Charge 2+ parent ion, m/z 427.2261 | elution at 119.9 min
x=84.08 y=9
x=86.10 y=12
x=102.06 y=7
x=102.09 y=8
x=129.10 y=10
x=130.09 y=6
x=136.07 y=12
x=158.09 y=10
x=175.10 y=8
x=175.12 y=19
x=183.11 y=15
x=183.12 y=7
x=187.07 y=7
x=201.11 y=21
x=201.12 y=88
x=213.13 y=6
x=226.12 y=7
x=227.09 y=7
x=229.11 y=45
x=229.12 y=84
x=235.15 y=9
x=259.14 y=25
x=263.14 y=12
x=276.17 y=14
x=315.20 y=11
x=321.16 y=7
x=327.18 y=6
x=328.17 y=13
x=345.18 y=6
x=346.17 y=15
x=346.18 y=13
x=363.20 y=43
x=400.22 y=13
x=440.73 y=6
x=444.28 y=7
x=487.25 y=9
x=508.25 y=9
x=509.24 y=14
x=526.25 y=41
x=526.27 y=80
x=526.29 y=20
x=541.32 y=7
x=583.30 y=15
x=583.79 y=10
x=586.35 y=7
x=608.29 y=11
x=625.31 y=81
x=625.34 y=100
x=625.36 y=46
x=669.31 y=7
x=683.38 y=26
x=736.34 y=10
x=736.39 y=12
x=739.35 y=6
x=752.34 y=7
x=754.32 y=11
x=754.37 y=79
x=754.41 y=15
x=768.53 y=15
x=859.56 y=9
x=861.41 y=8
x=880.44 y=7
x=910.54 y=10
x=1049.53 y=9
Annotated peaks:
175.12  y1
276.17  y2
363.20  y3
526.27  y4
625.34  y5
754.37  y6
229.12  b2
158.09  y1-NH3
259.14  y2-NH3
346.18  y3-NH3
509.24  y4-NH3
201.12  a2
235.15  internal VY-CO
263.14  internal VY
102.06  imm. E
136.07  imm. Y
Peptide: VEVYSTR (confidence 99%)
Chemical formula: C37H60N10O13; Calculated mass: 852.4341 Da; Precursor mass error: +4.1 ppm; Matched intensity: 48%; Neutral mass: 852.438 Da; Residues whose order the peaks leave open: none

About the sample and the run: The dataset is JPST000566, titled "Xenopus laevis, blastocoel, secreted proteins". Source organism: Xenopus laevis. The protease used was trypsin.